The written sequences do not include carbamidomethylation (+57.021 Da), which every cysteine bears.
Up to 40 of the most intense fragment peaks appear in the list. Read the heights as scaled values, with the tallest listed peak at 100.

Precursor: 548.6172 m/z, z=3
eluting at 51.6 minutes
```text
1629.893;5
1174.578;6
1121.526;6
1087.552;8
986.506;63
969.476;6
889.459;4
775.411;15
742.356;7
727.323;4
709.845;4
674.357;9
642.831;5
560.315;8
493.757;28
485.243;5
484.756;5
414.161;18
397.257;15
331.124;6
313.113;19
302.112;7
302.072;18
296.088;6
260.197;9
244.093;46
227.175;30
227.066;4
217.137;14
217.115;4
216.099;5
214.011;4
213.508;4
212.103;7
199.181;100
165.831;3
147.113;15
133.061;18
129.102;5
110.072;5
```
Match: LLDQSTPNTNYHIK
Certainty: confident
Bond coverage: 11 of 13; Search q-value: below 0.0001; Observed mass: 1642.830 Da; Residues whose order the peaks leave open: D3-Q4
Fragment matches: 199.181 = a2, 986.506 = y8, 244.093 = int. DQ, 227.175 = b2, 493.757 = y8++, 313.113 = int. DQS-H2O, 397.257 = y3, 147.113 = y1, 775.411 = y6, 674.357 = y5, 260.197 = y2, 1087.552 = y9, 560.315 = y4, 212.103 = int. PN, 331.124 = int. DQS, 969.476 = y8-NH3, 1174.578 = y10, 110.072 = immonium H, 484.756 = y8-H2O++, 485.243 = y8-NH3++, 129.102 = y1-H2O, 216.099 = int. QS, 889.459 = y7

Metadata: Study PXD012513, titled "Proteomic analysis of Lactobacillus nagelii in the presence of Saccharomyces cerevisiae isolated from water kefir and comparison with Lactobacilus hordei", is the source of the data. Experimental condition: organism: Liquorilactobacillus hordei; strain: TMW 1.1822; material: whole culture cells; treatment: none (single culture); time: 10 hour; medium: water kefir medium. Peptides were generated by digestion with trypsin. The spectra come from Q Exactive HF, and fragmentation was by HCD.